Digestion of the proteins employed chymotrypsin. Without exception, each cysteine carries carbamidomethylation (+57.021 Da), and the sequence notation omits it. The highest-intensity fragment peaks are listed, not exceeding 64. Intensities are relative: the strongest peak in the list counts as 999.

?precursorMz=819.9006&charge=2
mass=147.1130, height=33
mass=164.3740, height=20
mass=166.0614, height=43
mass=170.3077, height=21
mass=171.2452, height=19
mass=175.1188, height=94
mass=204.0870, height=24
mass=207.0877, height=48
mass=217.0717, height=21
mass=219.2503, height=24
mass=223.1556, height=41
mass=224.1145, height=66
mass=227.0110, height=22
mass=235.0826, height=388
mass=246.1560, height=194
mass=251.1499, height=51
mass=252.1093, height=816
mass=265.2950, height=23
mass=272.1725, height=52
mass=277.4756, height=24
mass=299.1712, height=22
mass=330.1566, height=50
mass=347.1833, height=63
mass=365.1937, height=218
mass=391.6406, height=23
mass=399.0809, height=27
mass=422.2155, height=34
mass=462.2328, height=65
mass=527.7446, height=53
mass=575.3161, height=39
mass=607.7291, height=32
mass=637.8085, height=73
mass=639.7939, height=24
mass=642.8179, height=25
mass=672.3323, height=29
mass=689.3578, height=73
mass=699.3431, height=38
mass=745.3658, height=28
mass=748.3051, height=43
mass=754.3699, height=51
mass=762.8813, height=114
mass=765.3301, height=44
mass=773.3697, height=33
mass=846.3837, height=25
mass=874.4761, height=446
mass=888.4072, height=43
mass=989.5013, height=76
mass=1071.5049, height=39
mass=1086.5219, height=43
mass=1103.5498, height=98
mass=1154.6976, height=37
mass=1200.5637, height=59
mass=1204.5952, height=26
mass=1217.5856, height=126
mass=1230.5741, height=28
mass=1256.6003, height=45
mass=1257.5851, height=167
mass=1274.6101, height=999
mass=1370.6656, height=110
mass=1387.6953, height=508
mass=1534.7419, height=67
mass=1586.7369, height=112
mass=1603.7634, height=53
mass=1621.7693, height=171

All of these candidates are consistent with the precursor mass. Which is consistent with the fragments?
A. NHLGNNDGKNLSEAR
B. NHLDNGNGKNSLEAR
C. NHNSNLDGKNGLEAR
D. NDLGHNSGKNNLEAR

(A)

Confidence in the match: 99%
Interpreted peaks:
ion	m/z
y12	1274.6101
b2	252.1093
y13	1387.6953
y8	874.4761
b2-NH3	235.0826
b3	365.1937
y2	246.1560
y12-NH3	1257.5851
y11	1217.5856
y14²⁺	762.8813
y13-NH3	1370.6656
y10	1103.5498
y1	175.1188
y9	989.5013
y12²⁺	637.8085
y6	689.3578
a2	224.1145
y4	462.2328
b3-H2O	347.1833
y11-NH3	1200.5637
y14-NH3²⁺	754.3699
internal HL	251.1499
y12-H2O	1256.6003
b7	765.3301
y10-NH3	1086.5219
b7-NH3	748.3051
internal HL-CO	223.1556
y5	575.3161
b4	422.2155
y6-NH3	672.3323